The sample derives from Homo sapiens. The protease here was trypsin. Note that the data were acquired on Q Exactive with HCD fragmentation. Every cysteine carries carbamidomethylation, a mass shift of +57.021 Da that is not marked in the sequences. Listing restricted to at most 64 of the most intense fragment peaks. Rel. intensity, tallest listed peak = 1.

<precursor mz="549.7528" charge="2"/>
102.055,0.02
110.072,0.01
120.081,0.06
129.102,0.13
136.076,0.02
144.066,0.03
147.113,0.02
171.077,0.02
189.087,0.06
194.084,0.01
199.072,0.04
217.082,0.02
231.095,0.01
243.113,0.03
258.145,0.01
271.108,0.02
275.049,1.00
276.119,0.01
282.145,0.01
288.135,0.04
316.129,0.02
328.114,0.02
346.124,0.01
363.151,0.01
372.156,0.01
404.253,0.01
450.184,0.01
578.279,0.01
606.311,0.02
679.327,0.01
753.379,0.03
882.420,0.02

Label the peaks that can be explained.
| m/z | ion |
|---|---|
| 129.102 | y1-H2O |
| 120.081 | imm. F |
| 189.087 | a2 |
| 199.072 | b2-H2O |
| 753.379 | y6 |
| 217.082 | b2 |
| 606.311 | y5 |
| 328.114 | b3-H2O |
| 102.055 | imm. E |
| 882.420 | y7 |
| 147.113 | y1 |
| 404.253 | y3 |
| 346.124 | b3 |
| 258.145 | y2-H2O |

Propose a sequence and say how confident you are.
DTEFSDKEK - very high

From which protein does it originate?
Interleukin-36 beta (IL36B, Q9NZH7), residues 50 to 58.

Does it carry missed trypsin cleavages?
1, located after K7.

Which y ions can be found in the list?
y1, y3, y5, y6 and y7.